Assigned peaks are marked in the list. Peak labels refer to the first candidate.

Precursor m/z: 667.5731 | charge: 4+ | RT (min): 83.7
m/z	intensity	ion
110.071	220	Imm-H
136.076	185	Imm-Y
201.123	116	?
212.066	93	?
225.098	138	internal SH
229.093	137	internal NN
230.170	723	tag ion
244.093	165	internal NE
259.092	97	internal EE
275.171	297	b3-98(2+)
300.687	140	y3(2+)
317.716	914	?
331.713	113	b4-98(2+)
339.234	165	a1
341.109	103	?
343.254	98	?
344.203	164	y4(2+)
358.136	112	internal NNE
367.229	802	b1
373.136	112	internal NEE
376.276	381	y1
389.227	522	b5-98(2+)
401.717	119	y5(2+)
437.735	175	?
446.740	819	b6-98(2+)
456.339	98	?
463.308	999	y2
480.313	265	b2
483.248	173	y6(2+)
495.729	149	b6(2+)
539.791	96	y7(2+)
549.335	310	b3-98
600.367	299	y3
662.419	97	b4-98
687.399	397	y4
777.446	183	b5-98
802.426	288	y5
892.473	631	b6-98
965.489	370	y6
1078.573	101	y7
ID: [+229.1629]-HIS[+79.9663]LDDINNEEIYDSHSK[+229.1629] (99%)
Modifications: a TMT 6/10/11-plex tag on the N-terminus, phosphorylation on S3 and a TMT 6/10/11-plex tag on K18; Formula: C106[13C]8H178N27[15N]2O42P; Matched intensity: 86%; Bonds covered: 10 of 17; Protein: Uncharacterized protein (PF3D7_1312800, Q8IEJ4)

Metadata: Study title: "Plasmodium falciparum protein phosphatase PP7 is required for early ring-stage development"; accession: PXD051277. Origin (species): Plasmodium falciparum 3D7. Sample conditions: strain: 3D7 DiCre PP7-HA:loxP; material: schizonts (saponin-lysed parasite pellet); medium: RPMI 1640 with Albumax II in human erythrocytes; extract: SMOAC phosphopeptide enrichment, basic reversed-phase fractionation; tmt channels: vehicle (DMSO) vs rapamycin-induced PP7 disruption, 5 each; fraction: fraction 4. Enzyme used for proteolysis: trypsin. Instrument: Orbitrap Eclipse (fragmentation by HCD).